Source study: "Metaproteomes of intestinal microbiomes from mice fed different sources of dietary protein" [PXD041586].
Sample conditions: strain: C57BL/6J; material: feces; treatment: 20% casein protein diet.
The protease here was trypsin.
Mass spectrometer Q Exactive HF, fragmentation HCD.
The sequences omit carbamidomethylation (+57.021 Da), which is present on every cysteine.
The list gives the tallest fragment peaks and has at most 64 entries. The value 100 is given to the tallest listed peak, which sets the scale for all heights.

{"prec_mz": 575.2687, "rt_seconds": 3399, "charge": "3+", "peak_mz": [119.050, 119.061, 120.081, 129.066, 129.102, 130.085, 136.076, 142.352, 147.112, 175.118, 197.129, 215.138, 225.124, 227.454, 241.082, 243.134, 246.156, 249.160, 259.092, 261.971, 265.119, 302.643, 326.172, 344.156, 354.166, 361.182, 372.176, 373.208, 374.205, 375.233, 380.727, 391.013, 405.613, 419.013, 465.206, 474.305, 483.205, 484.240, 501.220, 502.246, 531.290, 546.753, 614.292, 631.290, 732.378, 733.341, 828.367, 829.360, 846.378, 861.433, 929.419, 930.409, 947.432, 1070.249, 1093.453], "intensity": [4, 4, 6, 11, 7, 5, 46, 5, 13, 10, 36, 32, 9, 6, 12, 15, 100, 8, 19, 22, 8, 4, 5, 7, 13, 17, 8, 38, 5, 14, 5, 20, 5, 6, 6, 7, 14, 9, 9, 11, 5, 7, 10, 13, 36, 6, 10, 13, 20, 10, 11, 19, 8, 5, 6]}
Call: EIEELYTNTEEPEK
Probability: 99%
Molecular formula: C74H114N16O31; Precursor mass error: +0.4 ppm
Peak labels:
mz,ion
136.08,imm Y
373.21,y3
215.14,a2
846.38,y7
930.41,y8-NH3
259.09,int. EE
243.13,b2
483.21,b4-H2O
354.17,b3-H2O
631.29,y5
829.36,y7-NH3
147.11,y1
241.08,int. EE-H2O
502.25,y4
929.42,y8-H2O
828.37,y7-H2O
614.29,b5
225.12,b2-H2O
501.22,b4
484.24,y4-H2O
947.43,y8
372.18,b3
265.12,int. YT
546.75,y9-H2O++
129.10,y1-H2O
465.21,y8-H2O++
1093.45,y9-NH3
130.09,y1-NH3